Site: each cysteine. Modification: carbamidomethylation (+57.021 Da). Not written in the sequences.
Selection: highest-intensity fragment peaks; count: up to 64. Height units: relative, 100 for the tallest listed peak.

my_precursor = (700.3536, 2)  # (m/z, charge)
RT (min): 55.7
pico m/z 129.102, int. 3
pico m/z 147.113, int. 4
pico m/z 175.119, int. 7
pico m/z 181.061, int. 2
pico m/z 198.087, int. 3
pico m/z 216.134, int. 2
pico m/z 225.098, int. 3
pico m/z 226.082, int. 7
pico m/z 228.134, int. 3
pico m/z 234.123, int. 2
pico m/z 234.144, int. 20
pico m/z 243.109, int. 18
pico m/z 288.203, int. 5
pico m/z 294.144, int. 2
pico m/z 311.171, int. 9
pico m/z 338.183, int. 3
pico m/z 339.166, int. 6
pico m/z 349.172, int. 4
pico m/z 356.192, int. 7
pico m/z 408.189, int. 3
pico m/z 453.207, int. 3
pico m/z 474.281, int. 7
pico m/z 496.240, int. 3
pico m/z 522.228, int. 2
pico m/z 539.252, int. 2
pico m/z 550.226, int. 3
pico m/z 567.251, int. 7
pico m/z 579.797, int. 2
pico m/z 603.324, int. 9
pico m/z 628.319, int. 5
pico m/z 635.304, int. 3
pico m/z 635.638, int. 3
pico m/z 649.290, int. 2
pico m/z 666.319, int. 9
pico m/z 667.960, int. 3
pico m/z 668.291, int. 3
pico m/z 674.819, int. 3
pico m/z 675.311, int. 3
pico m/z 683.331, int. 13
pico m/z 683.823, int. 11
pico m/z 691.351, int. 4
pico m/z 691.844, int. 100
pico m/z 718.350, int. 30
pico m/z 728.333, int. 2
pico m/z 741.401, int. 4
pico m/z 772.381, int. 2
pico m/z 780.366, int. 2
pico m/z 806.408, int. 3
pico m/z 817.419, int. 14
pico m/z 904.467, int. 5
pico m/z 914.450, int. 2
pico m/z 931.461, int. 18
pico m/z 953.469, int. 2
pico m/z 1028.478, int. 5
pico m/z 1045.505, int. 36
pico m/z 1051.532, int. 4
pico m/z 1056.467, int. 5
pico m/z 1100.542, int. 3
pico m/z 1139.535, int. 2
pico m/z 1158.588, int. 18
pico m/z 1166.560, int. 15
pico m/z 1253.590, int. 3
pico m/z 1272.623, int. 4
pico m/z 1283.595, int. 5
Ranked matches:
* RLWGDIYFDSK: 99%
Modified residues: none
Monoisotopic mass: 1398.6932 Da
Error: -0.4 ppm
Share of listed intensity explained: 36%
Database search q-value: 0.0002
Protein: Pre-mRNA-splicing factor cwf10 (cwf10, O94316)
Position in protein: 354-364
Taxon: Schizosaccharomyces pombe
Precursor neutral mass: 1398.693 Da
Peak identities:
y1-H2O	129.10
y1	147.11
y2-H2O	216.13
y2	234.14
y3	349.17
y4	496.24
internal DIYF	539.25
b5	628.32
parent-H2O^2	691.35
parent-NH3^2	691.84
b6	741.40
y6	772.38
b7	904.47
b8	1051.53
b9	1166.56
b10	1253.59
Apparently also in the isolation window: QNINNVDEWLR, charge 2, m/z 700.85; its peaks: y1 175.12, b2 243.11, y2 288.20, b3 356.19, y3 474.28, y4 603.32, y5 718.35, y6 817.42, y7 931.46, y8 1045.51, y9 1158.59, y10 1272.62

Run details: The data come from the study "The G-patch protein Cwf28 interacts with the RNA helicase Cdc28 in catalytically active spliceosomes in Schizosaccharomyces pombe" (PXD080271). This one is from Schizosaccharomyces pombe. Experimental condition: strain: h- cwf28-TAP::KanMX4; genotype: Cwf28 C-terminally TAP-tagged; material: tandem affinity purification eluate from cells; treatment: bait: Cwf28-TAP; medium: YE + 5S, 32 °C; extract: tandem affinity purification, tryptic digest. The sample was digested using trypsin. Precursors were fragmented using HCD; instrument: LTQ Orbitrap Elite.